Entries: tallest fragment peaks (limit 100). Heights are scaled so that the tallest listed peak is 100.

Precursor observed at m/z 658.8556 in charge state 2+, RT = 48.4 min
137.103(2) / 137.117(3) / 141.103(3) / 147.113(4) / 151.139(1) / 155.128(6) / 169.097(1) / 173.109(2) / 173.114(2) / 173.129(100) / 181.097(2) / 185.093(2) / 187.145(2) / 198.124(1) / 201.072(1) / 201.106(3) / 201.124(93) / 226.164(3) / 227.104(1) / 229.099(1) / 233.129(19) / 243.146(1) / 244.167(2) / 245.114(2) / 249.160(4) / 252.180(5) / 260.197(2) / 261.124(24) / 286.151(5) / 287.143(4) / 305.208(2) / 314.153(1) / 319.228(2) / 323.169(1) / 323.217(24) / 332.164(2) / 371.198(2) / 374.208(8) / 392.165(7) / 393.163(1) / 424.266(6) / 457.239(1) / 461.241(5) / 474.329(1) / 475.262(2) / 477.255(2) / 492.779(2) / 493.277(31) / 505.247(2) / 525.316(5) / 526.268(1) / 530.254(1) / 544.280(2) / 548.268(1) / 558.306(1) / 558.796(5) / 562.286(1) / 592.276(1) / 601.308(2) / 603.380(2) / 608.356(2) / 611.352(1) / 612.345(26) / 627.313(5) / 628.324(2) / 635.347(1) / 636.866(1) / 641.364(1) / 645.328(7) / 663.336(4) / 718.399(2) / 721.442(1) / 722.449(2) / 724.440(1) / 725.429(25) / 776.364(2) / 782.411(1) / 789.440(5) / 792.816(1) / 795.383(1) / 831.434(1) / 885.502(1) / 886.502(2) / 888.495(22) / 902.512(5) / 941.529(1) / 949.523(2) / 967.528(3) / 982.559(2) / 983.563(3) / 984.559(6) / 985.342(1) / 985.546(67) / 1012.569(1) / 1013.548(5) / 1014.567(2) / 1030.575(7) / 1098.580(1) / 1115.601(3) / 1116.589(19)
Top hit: TVMPYISTTPAK[+8.0142]
P(correct): 99%
PTMs: a heavy SILAC label on K12
Mass error: +2.2 ppm
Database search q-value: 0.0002
Species: Homo sapiens
Observed mass: 1315.697 Da
Order taken from the database: T1-V2
Annotated peaks: 137.117 -> y(1)-H2O; 141.103 -> internal-PA-CO; 155.128 -> y(1); 169.097 -> internal-PA; 173.129 -> a(2); 201.106 -> internal-MP-CO; 201.124 -> b(2); 226.164 -> y(2); 229.099 -> internal-MP; 233.129 -> internal-PY-CO; 261.124 -> internal-PY; 305.208 -> y(3)-H2O; 314.153 -> b(3)-H2O; 323.217 -> y(3); 332.164 -> b(3); 374.208 -> internal-PYI; 392.165 -> internal-MPY; 424.266 -> y(4); 461.241 -> internal-PYIS; 493.277 -> y(9)++; 505.247 -> internal-MPYI; 525.316 -> y(5); 558.796 -> y(10)++; 562.286 -> internal-PYIST; 592.276 -> b(5); 612.345 -> y(6); 663.336 -> internal-PYISTT; 725.429 -> y(7); 888.495 -> y(8); 967.528 -> y(9)-H2O; 985.546 -> y(9); 1098.580 -> y(10)-H2O; 1116.589 -> y(10)

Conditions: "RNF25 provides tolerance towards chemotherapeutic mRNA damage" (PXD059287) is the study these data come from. Origin (species): Homo sapiens. The sample: strain: HAP1; material: cells; dose: 5 µM; time: 4 hours; extract: diGly (ubiquitin remnant) peptide enrichment. Proteolysis: trypsin. Setup: Q Exactive Plus, HCD.